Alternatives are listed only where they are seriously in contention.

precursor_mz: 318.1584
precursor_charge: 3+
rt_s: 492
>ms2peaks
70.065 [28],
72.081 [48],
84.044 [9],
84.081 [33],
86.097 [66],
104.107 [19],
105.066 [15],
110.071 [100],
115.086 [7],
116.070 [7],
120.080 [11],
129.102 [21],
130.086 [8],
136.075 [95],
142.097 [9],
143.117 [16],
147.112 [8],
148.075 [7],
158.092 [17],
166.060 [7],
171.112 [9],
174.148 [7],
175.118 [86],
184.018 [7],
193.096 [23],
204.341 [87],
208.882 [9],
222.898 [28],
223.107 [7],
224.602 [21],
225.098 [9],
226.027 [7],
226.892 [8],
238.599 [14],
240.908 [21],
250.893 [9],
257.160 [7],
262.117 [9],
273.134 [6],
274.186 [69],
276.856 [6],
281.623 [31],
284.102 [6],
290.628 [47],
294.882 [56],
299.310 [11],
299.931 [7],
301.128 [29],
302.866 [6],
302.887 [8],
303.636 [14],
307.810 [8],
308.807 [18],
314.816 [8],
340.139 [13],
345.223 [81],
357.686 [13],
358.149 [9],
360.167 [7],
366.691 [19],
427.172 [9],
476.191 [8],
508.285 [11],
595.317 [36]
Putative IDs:
1. GYHSYAVR (0.99)
Modified residues: none
Chemical formula: C43H61N13O12
Calculated mass: 951.4563 Da
Mass error: -3.0 ppm
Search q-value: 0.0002
From protein: Junctophilin-2 (Jph2, Q9ET78)
Protein positions: 558-565
Protein's organism: Mus musculus
Measured neutral mass: 951.453 Da
Stretches of unproven order: G1-Y2
Marked peaks: 72.081 imm(V); 110.071 imm(H); 136.075 imm(Y); 143.117 int(AV-28); 158.092 y1-17; 171.112 int(AV); 175.118 y1; 193.096 a2; 225.098 int(HS); 257.160 y2-17; 273.134 int(YH-28); 274.186 y2; 301.128 int(YH); 345.223 y3; 357.686 y6-18^2; 358.149 b3; 366.691 y6^2; 427.172 b4-18; 508.285 y4; 595.317 y5

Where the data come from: The sample material stems from Mus musculus. Sample details: genotype: wild type; treatment: anti-DBT antibody pull-down. The protease used was trypsin. Which instrument and fragmentation? Q Exactive and HCD.